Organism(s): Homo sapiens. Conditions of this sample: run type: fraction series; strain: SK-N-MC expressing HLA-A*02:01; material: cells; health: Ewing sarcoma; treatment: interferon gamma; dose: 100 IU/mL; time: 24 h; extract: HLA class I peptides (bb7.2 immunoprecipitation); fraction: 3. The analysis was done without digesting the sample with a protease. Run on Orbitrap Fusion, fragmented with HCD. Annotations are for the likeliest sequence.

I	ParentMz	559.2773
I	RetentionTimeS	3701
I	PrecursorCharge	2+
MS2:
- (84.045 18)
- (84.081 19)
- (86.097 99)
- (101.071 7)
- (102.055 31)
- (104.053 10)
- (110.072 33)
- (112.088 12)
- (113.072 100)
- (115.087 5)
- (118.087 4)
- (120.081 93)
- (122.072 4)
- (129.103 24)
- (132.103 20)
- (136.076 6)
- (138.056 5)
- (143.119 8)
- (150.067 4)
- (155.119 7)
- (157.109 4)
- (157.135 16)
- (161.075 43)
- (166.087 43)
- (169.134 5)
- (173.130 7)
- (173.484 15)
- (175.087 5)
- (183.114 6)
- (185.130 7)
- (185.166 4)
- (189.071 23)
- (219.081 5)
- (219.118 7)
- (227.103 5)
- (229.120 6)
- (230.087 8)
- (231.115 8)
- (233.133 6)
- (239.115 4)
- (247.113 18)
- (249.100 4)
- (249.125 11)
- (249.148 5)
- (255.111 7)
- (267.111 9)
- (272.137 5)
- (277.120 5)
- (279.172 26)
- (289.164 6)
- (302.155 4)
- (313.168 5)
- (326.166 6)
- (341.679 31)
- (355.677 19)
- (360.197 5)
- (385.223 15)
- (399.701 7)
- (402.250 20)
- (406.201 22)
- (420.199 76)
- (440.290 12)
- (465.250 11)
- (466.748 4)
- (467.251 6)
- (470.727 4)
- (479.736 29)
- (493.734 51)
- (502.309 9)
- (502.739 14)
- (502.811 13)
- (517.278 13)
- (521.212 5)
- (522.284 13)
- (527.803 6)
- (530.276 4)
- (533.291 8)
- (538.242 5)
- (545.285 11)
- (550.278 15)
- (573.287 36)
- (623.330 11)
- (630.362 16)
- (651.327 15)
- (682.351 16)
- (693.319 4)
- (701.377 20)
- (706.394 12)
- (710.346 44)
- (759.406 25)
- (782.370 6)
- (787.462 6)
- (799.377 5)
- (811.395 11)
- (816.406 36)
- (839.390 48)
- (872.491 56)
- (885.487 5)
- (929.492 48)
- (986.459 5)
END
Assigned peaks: Imm-E-H2O at 84.045; Imm-L/I at 86.097; Imm-E at 102.055; Imm-M at 104.053; Imm-H at 110.072; Imm-R-NH3 at 112.088; Imm-F at 120.081; y1+ at 132.103; a2+ at 161.075; b2+ at 189.071; int(LD) at 229.120; int(HE-CO) at 239.115; int(HE-H2O) at 249.100; int(EF-CO) at 249.125; int(HE) at 267.111; int(DR) at 272.137; int(EF) at 277.120; y2+ at 279.172; b3+ at 302.155; b6++ at 355.677; int(LDR) at 385.223; y6-H2O++ at 399.701; b7++ at 420.199; y7++ at 465.250; b8++ at 493.734; int(LDRH) at 522.284; int(DRHE) at 538.242; parent-H2O++ at 550.278; b5+ at 573.287; a6+ at 682.351; b6-NH3+ at 693.319; y5+ at 701.377; b6+ at 710.346; y6-NH3+ at 799.377; a7+ at 811.395; y6+ at 816.406; b7+ at 839.390; y7+ at 929.492; b8+ at 986.459
Rank 1: GMLDRHEFL (confident, 99%)
Modified residues: none
Chemical formula: C49H76N14O14S
Calculated mass: 1116.5386 Da
Precursor error: +1.3 ppm
Intensity explained: 55%
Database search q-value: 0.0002
From protein: Mediator of RNA polymerase II transcription subunit 12 (MED12, Q93074)
Position in protein: 247-255
Precursor neutral mass: 1116.540 Da
Residues whose order the peaks leave open: G1-M2